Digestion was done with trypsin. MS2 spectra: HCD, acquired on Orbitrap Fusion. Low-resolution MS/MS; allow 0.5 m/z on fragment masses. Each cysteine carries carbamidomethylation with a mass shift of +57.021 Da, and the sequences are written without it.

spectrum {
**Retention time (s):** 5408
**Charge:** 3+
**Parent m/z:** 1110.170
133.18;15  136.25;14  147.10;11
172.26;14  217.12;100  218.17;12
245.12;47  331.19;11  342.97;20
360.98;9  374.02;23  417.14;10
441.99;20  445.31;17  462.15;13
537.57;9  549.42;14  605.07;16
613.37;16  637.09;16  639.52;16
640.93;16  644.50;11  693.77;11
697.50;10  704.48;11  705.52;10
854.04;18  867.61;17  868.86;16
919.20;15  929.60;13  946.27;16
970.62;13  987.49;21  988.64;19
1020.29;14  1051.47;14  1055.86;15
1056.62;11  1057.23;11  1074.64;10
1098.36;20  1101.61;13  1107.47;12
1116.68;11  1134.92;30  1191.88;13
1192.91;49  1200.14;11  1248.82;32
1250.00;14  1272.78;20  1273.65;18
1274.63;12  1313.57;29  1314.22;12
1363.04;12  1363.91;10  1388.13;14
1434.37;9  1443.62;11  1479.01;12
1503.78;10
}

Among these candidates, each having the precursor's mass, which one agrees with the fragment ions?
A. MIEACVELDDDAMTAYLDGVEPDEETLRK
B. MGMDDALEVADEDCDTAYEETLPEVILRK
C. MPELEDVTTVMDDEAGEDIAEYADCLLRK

A, that is, MIEACVELDDDAMTAYLDGVEPDEETLRK. The b and y ion matches total 18 for A, 1 for B and 2 for C.

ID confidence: 99%
Ions assigned:
immonium Y	136.25
y1	147.10
a2	217.12
b2	245.12
b3	374.02
a4 or b7++	417.14
b4	445.31
b5	605.07
y11++	637.09
b6	704.48
b8	946.27
y8	987.49
b20++	1107.47
y9	1116.68
y20++	1134.92
y21++	1191.88
y22++	1248.82
y11	1272.78
y11 13C	1273.65
y23++	1313.57
y24++	1363.04